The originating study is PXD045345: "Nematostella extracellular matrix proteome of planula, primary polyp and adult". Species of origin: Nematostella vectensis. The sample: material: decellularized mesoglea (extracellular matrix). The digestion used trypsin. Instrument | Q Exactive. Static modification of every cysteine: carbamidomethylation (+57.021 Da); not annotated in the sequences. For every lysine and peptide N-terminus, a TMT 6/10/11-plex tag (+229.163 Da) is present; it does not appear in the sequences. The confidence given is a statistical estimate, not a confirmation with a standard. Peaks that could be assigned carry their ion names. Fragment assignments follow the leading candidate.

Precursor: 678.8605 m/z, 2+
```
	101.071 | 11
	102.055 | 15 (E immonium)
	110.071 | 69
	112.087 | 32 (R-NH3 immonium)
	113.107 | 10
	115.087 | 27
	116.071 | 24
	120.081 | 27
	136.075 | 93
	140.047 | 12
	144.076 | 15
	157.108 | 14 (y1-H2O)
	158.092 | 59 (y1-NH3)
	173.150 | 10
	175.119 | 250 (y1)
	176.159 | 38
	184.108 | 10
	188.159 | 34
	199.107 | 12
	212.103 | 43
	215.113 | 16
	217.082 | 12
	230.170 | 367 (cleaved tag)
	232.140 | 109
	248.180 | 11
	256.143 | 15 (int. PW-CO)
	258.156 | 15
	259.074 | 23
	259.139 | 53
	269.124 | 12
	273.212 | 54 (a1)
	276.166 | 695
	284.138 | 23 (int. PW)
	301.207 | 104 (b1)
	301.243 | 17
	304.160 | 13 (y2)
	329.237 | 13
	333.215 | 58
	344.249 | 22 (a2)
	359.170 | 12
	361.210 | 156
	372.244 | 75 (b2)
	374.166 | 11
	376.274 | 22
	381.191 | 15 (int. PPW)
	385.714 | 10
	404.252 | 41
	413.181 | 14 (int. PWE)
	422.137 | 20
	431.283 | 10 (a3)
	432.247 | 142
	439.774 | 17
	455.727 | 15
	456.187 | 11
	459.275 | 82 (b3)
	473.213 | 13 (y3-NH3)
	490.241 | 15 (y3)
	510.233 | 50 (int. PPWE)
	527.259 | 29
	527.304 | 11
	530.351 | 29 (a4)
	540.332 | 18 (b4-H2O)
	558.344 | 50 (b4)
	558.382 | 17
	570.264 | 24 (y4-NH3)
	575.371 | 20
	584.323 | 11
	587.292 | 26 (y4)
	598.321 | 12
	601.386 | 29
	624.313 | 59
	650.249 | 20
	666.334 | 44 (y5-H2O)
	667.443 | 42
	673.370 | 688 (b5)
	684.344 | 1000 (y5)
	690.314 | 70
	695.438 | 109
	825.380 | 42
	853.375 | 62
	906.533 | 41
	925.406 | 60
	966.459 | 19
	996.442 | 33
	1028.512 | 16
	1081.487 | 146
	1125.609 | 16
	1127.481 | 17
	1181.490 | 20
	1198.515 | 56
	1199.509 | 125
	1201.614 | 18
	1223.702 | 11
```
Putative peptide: AASVDPPWER
Conf.: 99%
Error: +2.1 ppm; Species: Nematostella vectensis; Termini: one end was not made by the enzyme; Residues the ladder does not order: none